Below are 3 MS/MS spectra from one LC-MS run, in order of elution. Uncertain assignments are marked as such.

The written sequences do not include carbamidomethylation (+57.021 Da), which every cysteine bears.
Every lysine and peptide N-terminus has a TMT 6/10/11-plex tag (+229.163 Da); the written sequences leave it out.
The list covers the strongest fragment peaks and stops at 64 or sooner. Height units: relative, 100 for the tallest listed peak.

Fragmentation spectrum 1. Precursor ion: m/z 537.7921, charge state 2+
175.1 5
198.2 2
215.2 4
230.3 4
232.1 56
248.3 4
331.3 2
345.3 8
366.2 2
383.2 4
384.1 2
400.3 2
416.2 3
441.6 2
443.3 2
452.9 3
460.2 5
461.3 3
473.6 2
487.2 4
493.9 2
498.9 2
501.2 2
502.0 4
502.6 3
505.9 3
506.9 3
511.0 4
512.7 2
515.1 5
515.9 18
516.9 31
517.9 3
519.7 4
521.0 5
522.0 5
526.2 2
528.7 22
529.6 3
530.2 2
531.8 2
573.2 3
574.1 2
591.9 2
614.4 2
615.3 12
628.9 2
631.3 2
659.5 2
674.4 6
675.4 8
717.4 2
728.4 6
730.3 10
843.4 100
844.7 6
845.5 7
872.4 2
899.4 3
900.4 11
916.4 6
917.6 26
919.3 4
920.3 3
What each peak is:
843.4 b6
232.1 y2
528.7 precursor-H2O^2
615.3 b4
900.4 b7
730.3 y7
345.3 b1
728.4 b5
175.1 y1
460.2 y4
215.2 y2-NH3
487.2 b3
416.2 b2
443.3 y4-NH3
First choice: DAAQLDGR
How sure: probable, 85%
Other contenders: something else (unlikely, 15%)
Chemical formula: C41[13C]4H76N13[15N]O16; Cleavages seen: 7 of 7; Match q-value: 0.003; Species: Paratrimastix pyriformis; Precursor neutral mass: 1073.570 Da

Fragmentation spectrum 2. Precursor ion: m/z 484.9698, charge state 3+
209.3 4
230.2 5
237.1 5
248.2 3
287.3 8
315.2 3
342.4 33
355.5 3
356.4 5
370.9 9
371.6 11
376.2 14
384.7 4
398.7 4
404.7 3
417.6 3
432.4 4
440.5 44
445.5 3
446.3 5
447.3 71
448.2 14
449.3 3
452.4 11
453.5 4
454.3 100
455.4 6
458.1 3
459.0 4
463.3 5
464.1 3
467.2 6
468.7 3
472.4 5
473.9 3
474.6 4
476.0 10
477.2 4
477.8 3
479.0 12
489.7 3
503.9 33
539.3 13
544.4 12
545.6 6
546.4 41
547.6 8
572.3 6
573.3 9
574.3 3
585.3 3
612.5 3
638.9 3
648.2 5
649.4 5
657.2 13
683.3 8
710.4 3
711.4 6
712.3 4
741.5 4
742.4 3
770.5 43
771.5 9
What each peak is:
454.3 b6^2
447.3 y2
770.5 b5
546.4 y3
342.4 y4^2
503.9 b7^2
448.2 y2 M+1
376.2 y1
539.3 b8^2
657.2 b4
479.0 precursor-H2O^3
544.4 b3
771.5 b5 M+1
547.6 y3 M+1
First choice: ANELLHVAK
How sure: probable, 95%
Chemical formula: C60[13C]8H115N15[15N]2O17; Cleavages seen: 6 of 8; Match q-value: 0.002; Species: Paratrimastix pyriformis; Precursor neutral mass: 1451.888 Da

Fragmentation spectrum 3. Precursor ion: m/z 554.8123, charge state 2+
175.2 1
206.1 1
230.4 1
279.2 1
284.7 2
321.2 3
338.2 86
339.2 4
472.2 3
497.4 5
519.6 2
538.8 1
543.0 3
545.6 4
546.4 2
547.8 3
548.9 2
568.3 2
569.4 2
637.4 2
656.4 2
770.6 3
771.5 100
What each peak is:
771.5 b5
338.2 y2
472.2 b2
321.2 y2-NH3
656.4 b4
175.2 y1
First choice: LEALDYR
How sure: likely, 70%
Other contenders: something else (unlikely, 30%)
Precursor neutral mass: 1107.610 Da

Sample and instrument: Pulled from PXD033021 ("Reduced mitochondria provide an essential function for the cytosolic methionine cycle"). The biological material was derived from Paratrimastix pyriformis. Sample conditions: material: cells; tmt channels: differential centrifugation subcellular fractions (LOPIT). Proteolytic enzyme: trypsin. The instrument was Orbitrap Fusion, and the fragmentation method was CID. Fragment m/z values are accurate only to about 0.5.